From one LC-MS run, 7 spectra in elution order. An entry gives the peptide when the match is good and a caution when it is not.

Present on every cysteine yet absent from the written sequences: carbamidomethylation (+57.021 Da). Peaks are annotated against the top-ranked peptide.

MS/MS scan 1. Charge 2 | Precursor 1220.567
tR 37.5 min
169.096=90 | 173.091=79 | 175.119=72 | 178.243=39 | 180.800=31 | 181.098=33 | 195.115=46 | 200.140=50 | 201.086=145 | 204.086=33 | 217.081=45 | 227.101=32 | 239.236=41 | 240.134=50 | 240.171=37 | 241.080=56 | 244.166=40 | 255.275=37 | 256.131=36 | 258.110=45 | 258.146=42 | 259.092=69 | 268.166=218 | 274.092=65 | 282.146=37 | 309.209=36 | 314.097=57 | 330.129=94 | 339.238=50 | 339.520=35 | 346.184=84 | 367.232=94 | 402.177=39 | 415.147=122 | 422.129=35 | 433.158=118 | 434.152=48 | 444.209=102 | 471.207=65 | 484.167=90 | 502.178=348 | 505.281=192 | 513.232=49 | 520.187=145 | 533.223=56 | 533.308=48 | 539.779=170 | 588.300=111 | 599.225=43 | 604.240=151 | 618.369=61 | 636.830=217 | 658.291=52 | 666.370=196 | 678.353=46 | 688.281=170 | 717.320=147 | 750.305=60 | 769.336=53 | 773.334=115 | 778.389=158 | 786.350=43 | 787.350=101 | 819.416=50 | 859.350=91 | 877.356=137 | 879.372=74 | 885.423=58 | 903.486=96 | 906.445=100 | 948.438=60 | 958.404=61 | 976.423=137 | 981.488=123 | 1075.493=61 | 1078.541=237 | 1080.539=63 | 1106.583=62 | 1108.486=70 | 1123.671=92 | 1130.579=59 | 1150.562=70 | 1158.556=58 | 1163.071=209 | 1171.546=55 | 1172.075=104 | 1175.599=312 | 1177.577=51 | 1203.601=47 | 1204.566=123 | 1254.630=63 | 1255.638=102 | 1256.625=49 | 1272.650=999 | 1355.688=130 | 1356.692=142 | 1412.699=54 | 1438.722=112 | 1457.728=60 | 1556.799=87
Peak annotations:
175.12	y1 +R
666.37	y5
981.49	y8 +PSM
1078.54	y9 +P
1175.60	y10 +P
1272.65	y11 +P
636.83	y11(2+)
217.08	b2 +(ac)-SS
433.16	b4 +DT
520.19	b5 +S
688.28	b7 +PA
787.35	b8 +V
1158.56	y10-NH3
1254.63	y11-H2O
1255.64	y11-NH3
1355.69	y12-H3PO4
678.35	y12-H3PO4(2+)
314.10	b3-H2O
415.15	b4-H2O
502.18	b5-H2O
599.23	b6-H2O
769.34	b8-H2O
256.13	internal-SPA
268.17	internal-PAV
282.15	internal-PPS
367.23	internal-PAVV
1356.69	y12-H3PO4 13C
Call: (ac)-SSDTSPAVVTT(ph)PPPPSMPHKER
Probability: 99%
Intensity explained: 44%

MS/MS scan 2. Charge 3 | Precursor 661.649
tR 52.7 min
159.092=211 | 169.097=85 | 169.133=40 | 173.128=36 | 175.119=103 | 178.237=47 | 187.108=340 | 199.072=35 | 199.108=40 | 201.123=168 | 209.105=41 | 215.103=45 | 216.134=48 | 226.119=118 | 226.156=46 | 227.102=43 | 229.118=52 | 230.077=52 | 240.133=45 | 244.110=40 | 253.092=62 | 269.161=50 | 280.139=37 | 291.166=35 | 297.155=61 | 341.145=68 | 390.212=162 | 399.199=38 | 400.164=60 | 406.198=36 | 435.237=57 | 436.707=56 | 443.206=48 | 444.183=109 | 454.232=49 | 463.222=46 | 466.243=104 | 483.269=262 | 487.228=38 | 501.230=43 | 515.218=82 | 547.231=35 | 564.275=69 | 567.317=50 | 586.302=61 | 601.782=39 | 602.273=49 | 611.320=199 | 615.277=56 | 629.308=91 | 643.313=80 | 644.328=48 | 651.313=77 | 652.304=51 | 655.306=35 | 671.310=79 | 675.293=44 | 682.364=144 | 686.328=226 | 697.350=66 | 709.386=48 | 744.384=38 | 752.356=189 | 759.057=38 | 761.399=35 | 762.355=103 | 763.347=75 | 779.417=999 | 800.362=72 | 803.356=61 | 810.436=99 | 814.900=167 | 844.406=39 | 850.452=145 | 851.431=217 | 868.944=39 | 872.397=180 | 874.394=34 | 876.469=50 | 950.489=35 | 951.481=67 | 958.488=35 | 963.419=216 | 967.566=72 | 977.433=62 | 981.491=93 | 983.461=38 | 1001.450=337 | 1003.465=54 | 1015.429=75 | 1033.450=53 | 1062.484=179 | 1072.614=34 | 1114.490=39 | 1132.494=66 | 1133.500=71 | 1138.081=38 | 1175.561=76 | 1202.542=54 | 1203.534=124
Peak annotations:
175.12	y1 +R
435.24	y3 +PY
564.28	y4 +E
651.31	y5 +S
752.36	y6 +T
851.43	y7 +V
950.49	y8 +V
253.09	b2 +DH
400.16	b3 +F
547.23	b4 +F
675.29	b5 +Q
803.36	b6 +Q
1033.45	b8 +ET
1132.49	b9 +V
1015.43	b8-H2O
1114.49	b9-H2O
1133.50	b9 13C
Call: DHFFQQETVVTSEPYR
Probability: 90%
Intensity explained: 14%
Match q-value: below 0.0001
Looks chimeric with: HAAYSVGWEMAPAGAPGPGR (3+), giving b2 209.11, b3 280.14, b4 443.21, y5 483.27, b6 629.31, y8 682.36, b7 686.33, y9 779.42, y10 850.45, y11 981.49, b9 1001.45, b11 1203.53

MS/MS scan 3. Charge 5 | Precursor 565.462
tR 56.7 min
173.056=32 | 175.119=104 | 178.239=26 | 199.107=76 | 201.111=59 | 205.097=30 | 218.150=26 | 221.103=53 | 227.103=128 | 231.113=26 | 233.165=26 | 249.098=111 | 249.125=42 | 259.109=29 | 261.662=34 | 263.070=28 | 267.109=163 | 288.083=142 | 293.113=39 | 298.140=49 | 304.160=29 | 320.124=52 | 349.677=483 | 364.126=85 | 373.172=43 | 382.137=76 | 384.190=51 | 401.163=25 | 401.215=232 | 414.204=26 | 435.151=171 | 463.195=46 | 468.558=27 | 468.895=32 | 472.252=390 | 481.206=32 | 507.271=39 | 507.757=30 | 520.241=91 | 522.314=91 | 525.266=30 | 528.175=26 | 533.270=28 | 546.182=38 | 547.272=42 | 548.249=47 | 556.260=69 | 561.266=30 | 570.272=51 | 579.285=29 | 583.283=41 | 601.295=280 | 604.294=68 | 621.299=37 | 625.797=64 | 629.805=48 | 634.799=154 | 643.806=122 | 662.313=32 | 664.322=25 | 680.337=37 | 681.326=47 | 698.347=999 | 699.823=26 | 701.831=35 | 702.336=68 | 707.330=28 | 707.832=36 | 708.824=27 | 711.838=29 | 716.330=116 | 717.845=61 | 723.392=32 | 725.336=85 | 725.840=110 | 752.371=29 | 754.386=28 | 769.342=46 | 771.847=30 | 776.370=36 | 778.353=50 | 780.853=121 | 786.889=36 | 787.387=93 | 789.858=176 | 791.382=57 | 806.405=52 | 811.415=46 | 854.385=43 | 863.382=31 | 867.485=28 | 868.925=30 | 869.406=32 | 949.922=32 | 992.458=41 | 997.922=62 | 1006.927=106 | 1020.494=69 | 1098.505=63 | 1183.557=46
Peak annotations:
175.12	y1 +R
304.16	y2 +E
401.22	y3 +P
201.11	y3(2+)
472.25	y4 +A
601.30	y5 +E
698.35	y6 +P
349.68	y6(2+)
1098.51	y10
769.34	y13(2+) +YEF
267.11	b2 +EH
382.14	b3 +D
481.21	b4 +V
570.27	b10(2+)
643.81	b11(2+) +F
725.34	b12(2+) +Y
789.86	b13(2+) +E
1006.93	b17(2+)
384.19	y3-NH3
583.28	y5-H2O
680.34	y6-H2O
681.33	y6-NH3
249.10	b2-H2O
364.13	b3-H2O
463.20	b4-H2O
561.27	b10-H2O(2+)
634.80	b11-H2O(2+)
716.33	b12-H2O(2+)
780.85	b13-H2O(2+)
854.39	b14-H2O(2+)
997.92	b17-H2O(2+)
173.06	internal-DG
199.11	internal-PE-CO
205.10	internal-FG
227.10	internal-PE
231.11	internal-TF-H2O
249.13	internal-TF
288.08	internal-GDD
293.11	internal-YE
298.14	internal-PEA
320.12	internal-FGD
373.17	internal-KED
435.15	internal-FGDD
725.84	b12(2+) 13C
Call: EHDVKKEDGTFYEFGDDIPEAPER
Probability: 99%
Intensity explained: 70%
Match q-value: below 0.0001

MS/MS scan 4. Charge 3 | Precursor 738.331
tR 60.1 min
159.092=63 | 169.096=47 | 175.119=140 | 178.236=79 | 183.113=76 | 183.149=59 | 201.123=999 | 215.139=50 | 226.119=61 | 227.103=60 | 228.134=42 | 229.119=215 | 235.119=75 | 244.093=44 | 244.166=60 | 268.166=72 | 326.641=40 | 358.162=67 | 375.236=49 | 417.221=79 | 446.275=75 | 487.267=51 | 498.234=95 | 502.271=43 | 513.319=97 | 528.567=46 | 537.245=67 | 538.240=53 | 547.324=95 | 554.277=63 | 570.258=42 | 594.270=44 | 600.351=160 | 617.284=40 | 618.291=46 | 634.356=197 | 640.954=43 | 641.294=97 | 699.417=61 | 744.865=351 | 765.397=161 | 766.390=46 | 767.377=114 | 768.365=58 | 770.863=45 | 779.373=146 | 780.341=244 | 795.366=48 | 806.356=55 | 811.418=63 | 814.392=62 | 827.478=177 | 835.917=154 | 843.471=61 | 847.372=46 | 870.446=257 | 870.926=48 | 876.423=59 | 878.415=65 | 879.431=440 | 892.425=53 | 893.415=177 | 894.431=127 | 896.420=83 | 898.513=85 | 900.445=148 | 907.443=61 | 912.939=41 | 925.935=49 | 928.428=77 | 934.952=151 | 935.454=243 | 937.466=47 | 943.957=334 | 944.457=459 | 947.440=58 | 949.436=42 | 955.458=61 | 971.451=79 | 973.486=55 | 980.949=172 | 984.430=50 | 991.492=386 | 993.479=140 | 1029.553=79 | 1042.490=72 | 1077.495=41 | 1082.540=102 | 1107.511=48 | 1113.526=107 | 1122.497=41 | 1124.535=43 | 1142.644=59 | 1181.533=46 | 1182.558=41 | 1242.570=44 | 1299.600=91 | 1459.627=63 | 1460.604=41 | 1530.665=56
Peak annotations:
175.12	y1 +R
375.24	y3 +LS
446.28	y4 +A
547.32	y5 +T
634.36	y6 +S
765.40	y7 +M
894.43	y8 +E
991.49	y9 +P
618.29	y11(2+) +ED
744.87	y13(2+) +PR
928.43	y16(2+) +SLS(ph)
229.12	b2 +DL
358.16	b3 +E
876.42	y8-H2O
973.49	y9-H2O
779.37	y14-H3PO4(2+)
835.92	y15-H3PO4(2+)
879.43	y16-H3PO4(2+)
943.96	y17-H3PO4(2+)
984.43	y17-NH3(2+)
1124.54	b10-H3PO4
201.12	a2
227.10	internal-PE
498.23	internal-PRED
944.46	y17-H3PO4(2+) 13C
Call: DLESLS(ph)PREDPEMSTALSR
Probability: 99%
Intensity explained: 46%

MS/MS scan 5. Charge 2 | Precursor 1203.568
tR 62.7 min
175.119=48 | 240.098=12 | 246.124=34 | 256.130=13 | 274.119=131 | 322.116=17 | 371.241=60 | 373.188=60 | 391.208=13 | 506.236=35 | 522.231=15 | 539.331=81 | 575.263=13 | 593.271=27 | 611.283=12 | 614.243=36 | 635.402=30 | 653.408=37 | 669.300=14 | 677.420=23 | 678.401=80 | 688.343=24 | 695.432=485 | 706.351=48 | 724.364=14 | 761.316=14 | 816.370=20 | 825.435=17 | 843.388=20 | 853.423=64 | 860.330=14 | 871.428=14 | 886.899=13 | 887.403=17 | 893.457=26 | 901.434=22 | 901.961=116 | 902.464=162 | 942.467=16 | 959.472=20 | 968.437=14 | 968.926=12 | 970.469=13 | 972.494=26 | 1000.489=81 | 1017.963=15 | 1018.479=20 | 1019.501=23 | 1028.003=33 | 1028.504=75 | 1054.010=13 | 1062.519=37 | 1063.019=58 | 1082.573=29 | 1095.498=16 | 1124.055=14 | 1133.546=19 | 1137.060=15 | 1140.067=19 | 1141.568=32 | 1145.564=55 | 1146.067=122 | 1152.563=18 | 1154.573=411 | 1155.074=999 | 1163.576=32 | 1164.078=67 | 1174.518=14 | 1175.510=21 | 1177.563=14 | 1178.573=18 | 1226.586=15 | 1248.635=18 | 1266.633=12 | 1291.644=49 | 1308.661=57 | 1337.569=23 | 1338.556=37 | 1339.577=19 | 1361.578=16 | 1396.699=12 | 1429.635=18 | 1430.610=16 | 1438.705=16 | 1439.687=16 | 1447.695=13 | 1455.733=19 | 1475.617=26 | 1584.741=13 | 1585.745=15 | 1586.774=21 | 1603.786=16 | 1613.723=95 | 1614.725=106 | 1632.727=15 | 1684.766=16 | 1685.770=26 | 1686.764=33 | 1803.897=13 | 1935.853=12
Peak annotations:
175.12	y1 +R
371.24	y3 +PV
695.43	y6 +PAR
1082.57	y10
1308.66	y12 +PE
1455.73	y13 +F
901.96	y16(2+) +SIF
959.47	y17(2+) +D
1028.00	y18(2+) +H
678.40	y6-NH3
1291.64	y12-NH3
1438.71	y13-NH3
893.46	y16-NH3(2+)
1019.50	y18-NH3(2+)
1062.52	y19-H3PO4(2+)
391.21	b4-H3PO4
506.24	b5-H3PO4
593.27	b6-H3PO4
706.35	b7-H3PO4
853.42	b8-H3PO4
1000.49	b9-H3PO4
1226.59	b11-H3PO4
1613.72	b15-H3PO4
1154.57	p-H3PO4(2+)
614.24	internal-PESGQD
902.46	y16(2+) 13C
1028.50	y18(2+) 13C
1063.02	y19-H3PO4(2+) 13C
1155.07	p-H3PO4(2+) 13C
1614.73	b15-H3PO4 13C
Call: ALS(ph)HDSIFFPESGQDPARPVR
Probability: 99%
Intensity explained: 66%

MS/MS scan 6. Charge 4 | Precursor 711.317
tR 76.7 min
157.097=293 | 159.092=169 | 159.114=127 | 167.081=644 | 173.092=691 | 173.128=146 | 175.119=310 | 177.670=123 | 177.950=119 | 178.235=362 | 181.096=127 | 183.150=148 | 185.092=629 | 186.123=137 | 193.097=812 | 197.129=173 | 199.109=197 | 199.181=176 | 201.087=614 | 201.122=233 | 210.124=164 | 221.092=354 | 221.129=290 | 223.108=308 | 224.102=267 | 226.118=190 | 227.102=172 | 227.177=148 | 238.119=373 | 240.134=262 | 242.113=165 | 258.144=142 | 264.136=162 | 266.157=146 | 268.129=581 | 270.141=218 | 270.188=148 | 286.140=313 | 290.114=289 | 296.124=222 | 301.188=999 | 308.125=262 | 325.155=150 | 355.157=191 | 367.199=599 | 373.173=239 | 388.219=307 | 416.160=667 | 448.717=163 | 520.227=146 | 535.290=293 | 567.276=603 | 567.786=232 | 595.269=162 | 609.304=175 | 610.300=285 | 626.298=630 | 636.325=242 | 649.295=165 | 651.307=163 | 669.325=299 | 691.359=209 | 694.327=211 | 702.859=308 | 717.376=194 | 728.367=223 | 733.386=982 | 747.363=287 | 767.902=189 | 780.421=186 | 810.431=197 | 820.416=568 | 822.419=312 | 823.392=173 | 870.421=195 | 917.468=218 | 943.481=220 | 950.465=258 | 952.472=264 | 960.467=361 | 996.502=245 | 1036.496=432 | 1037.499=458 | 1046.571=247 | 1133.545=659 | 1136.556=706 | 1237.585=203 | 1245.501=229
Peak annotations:
301.19	y3 +PGK
388.22	y4 +S
535.29	y5 +F
733.39	y7 +PT
367.20	y7(2+)
820.42	y8 +S
1036.50	y10 +SE
1133.55	y11 +P
567.28	y11(2+)
221.09	b2 +GY
308.13	b3 +S
186.12	y2-H2O
290.11	b3-H2O
193.10	a2
224.10	internal-SPG-H2O
242.11	internal-SPG
268.13	internal-PST-H2O
286.14	internal-PST
373.17	internal-SPST
1037.50	y10 13C
Call: GYSYFTGSS(ph)PPLSPSTPSESPTFSPGK
Probability: 30%
Alternatives: GYSYFTGSSPPLS(ph)PSTPSESPTFSPGK - 20%; GYSYFTGS(ph)SPPLSPSTPSESPTFSPGK - 10%; GYSYFT(ph)GSSPPLSPSTPSESPTFSPGK - 10%

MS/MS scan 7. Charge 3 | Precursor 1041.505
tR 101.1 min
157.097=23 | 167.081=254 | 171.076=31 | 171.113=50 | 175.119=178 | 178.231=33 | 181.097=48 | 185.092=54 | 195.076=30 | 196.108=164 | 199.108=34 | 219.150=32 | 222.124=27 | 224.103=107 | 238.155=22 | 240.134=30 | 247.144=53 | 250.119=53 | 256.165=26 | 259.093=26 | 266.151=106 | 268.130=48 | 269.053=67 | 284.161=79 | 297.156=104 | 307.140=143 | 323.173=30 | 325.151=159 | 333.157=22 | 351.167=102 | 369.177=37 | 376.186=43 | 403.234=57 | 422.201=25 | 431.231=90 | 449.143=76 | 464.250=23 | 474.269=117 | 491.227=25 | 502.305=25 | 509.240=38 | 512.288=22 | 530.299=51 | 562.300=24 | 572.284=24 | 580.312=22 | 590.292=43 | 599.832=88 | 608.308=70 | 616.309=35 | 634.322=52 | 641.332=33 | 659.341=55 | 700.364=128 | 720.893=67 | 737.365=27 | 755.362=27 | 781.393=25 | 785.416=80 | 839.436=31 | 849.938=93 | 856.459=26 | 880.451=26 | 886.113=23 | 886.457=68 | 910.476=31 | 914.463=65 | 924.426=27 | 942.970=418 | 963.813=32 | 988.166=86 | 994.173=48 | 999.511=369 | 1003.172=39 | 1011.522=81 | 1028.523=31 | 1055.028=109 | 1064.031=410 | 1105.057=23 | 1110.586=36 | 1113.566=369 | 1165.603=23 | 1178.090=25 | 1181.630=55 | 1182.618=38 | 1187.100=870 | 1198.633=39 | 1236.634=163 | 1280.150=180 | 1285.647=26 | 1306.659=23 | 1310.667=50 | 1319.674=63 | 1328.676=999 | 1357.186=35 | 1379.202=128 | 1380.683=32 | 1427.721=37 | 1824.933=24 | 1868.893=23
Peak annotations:
175.12	y1 +R
403.23	y3 +VE
474.27	y4 +A
700.36	y6 +PE
856.46	y7 +R
464.25	y8(2+) +A
599.83	y11(2+) +AVT
720.89	y13(2+) +LE
785.42	y14(2+) +E
849.94	y15(2+) +E
914.46	y16(2+) +E
942.97	y17(2+) +G
999.51	y18(2+) +L
1064.03	y19(2+) +E
1113.57	y20(2+) +V
1187.10	y21(2+) +F
1236.63	y22(2+) +V
1280.15	y23(2+) +S
1328.68	y24(2+) +P
1379.20	y25(2+) +T
1427.72	y26(2+) +P
269.05	b2 +TS(ph)
839.44	y7-NH3
910.48	y8-NH3
1011.52	y9-NH3
1110.59	y10-NH3
1181.63	y11-NH3
1310.67	y12-NH3
1055.03	y19-H2O(2+)
1105.06	y20-NH3(2+)
1178.09	y21-H2O(2+)
1319.67	y24-H2O(2+)
171.08	b2-H3PO4
268.13	b3-H3PO4
369.18	b4-H3PO4
449.14	b4-H2O
157.10	internal-PS-CO
167.08	internal-PS-H2O
171.11	internal-LG
181.10	internal-PT-H2O
185.09	internal-PS
199.11	internal-PT
219.15	internal-VF-CO
247.14	internal-VF
259.09	internal-EE
266.15	internal-PSV-H2O
284.16	internal-PSV
376.19	internal-FVE
431.23	internal-PSVF
530.30	internal-PSVFV
659.34	internal-PSVFVE
Call: TS(ph)PTPSVFVELGEEELEAVTARPEAVER
Probability: 95%
Intensity explained: 75%

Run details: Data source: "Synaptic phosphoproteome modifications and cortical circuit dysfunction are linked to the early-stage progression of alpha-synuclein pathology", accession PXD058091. Species: Mus musculus. The sample: strain: C57; material: sensorimotor cortex homogenate; treatment: alpha-synuclein preformed fibrils; time: 3 months post-injection; extract: phosphopeptide enrichment (PolyMAC). Enzyme: trypsin. For these measurements the instrument was Orbitrap Fusion Lumos and fragmentation was done by HCD.